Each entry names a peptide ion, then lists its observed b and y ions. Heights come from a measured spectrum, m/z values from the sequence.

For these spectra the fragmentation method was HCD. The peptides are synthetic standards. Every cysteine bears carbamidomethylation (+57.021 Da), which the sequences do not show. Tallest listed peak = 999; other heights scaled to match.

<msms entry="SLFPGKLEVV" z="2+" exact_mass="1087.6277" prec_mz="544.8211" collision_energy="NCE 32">
<MZ>118.0863 201.1234 217.1547 348.1918 371.2289 372.2262 444.7631 587.3763 644.3978 741.4505 743.4450 872.4876 888.5189 971.5560</MZ>
<relInt>152 622 57 78 363 48 147 26 116 999 30 99 206 37</relInt>
<label>"y1" "b2" "y2" "b3" "y7++" "b7++" "y8++" "y5" "y6" "y7" "b7" "b8" "y8" "b9"</label>
</msms>

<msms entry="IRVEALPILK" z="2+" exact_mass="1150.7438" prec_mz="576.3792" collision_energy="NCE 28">
<MZ>147.1128 260.1969 390.2423 470.3337 682.4246 892.5615 1005.6455</MZ>
<relInt>867 674 277 165 615 999 564</relInt>
<label>"y1" "y2" "b7++" "y4" "b6" "b8" "b9"</label>
</msms>

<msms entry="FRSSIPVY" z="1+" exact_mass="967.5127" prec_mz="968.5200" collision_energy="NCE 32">
<MZ>182.0812 281.1496 304.1768 378.2024 391.2088 478.2408 491.2864 591.3250 787.4461 821.4516</MZ>
<relInt>60 130 314 999 134 320 60 566 352 109</relInt>
<label>"y1" "y2" "b2" "y3" "b3" "b4" "y4" "b5" "b7" "y7"</label>
</msms>

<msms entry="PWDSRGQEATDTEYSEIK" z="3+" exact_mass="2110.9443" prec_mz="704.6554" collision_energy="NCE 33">
<MZ>147.1128 260.1969 284.1393 389.2395 399.1663 414.1934 435.2162 476.2715 478.7147 514.2332 564.7571 622.2706 639.3348 642.2994 672.7944 699.3209 737.3157 768.3774 818.8474 827.3795 857.4000 869.4251 914.9134 926.8846 956.4221 984.4520 1007.9531 1027.4592 1085.4998 1128.5068 1156.5369 1243.5338 1285.5795 1344.5815 1473.6240</MZ>
<relInt>432 545 400 87 145 104 14 265 325 245 78 238 346 53 55 126 221 165 26 137 583 384 970 29 180 249 999 159 247 65 99 93 20 23 22</relInt>
<label>"y1" "y2" "b2" "y3" "b3" "b7++" "y7++" "y4" "b8++" "b9++" "b10++" "b11++" "y5" "b5" "b12++" "b6" "b13++" "y6" "b14++" "b7" "y15++" "y7" "y16++" "b16++" "b8" "y8" "y17++" "b9" "y9" "b10" "y10" "b11" "y11" "b12" "b13"</label>
</msms>

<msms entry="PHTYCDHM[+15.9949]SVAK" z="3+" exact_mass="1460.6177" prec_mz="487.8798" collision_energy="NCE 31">
<MZ>147.1128 218.1499 235.1190 336.1666 344.6760 404.2504 482.2048 529.6946 551.2858 563.7365 573.2106 614.2603 622.7448 658.2634 682.7897 688.3447 774.2875 803.3716 963.4023</MZ>
<relInt>494 210 999 58 115 101 609 82 151 133 169 632 68 176 318 92 103 87 102</relInt>
<label>"y1" "y2" "b2" "b3" "y6++" "y4" "y8++" "b8++" "y5" "y9++" "b9++" "y10++" "b10++" "b11++" "y11++" "y6" "b6" "y7" "y8"</label>
</msms>

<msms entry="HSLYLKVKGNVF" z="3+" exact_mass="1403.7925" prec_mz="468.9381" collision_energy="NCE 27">
<MZ>166.0863 225.0982 265.1547 338.1823 396.2423 421.2502 485.2976 501.2456 513.8083 564.3140 570.8298 614.3297 620.3641 634.3741 663.3824 742.4246 791.4774 841.4930</MZ>
<relInt>999 151 73 81 30 58 27 230 32 65 242 163 638 107 144 38 88 25</relInt>
<label>"y1" "b2" "y2" "b3" "y7++" "b7++" "b8++" "b4" "b9++" "y5" "b10++" "b5" "b11++" "y11++" "y6" "b6" "y7" "b7"</label>
</msms>

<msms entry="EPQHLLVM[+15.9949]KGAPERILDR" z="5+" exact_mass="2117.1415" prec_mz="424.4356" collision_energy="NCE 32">
<MZ>175.1190 227.1026 290.1459 300.1750 336.7112 385.5595 401.2325 403.2299 409.2320 434.5713 449.7589 467.5941 485.2774 505.2888 513.7881 516.3140 542.9835 577.8356 588.6698 610.3416 651.3533 700.8876 757.4296 813.9716</MZ>
<relInt>355 7 19 82 69 62 154 37 9 249 433 230 171 125 999 42 62 554 21 19 122 31 12 9</relInt>
<label>"y1" "b2" "y2" "y7+++" "y5++" "y10+++" "y6++" "y3" "b7++" "y11+++" "y7++" "y12+++" "y8++" "y13+++" "y9++" "y4" "y14+++" "y10++" "y15+++" "b16+++" "y11++" "y12++" "y13++" "y14++"</label>
</msms>